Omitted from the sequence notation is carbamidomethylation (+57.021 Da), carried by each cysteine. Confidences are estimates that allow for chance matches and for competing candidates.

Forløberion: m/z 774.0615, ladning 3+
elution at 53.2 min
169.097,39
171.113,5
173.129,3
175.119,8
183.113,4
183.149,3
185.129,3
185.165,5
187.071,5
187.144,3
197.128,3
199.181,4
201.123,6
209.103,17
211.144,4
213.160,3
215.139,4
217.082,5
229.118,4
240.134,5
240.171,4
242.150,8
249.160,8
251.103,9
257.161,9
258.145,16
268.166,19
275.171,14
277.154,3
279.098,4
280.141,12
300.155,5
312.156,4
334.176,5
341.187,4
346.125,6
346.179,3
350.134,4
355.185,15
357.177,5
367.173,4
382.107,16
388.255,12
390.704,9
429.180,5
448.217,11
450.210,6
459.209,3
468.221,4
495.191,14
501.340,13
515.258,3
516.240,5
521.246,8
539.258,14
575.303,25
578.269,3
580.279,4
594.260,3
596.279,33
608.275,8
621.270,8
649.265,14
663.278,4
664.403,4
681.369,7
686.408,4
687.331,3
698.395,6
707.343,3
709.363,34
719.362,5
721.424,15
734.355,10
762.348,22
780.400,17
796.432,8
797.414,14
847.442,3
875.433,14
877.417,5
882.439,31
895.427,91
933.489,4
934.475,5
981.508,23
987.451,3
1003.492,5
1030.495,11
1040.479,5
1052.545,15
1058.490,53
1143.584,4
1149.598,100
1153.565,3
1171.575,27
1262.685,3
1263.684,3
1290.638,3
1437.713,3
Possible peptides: no confident match
Observed mass: 2319.163 Da

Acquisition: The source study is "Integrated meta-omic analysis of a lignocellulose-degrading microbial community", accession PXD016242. The sample: organism: SEM1b microbial consortium (Ruminiclostridium thermocellum, Coprothermobacter proteolyticus, Methanothermobacter thermautotrophicus and others); material: cells from culture; medium: spruce cellulose medium; time: 23 h. Protein cleavage by trypsin. Spectra were acquired by HCD fragmentation; the instrument was Q Exactive.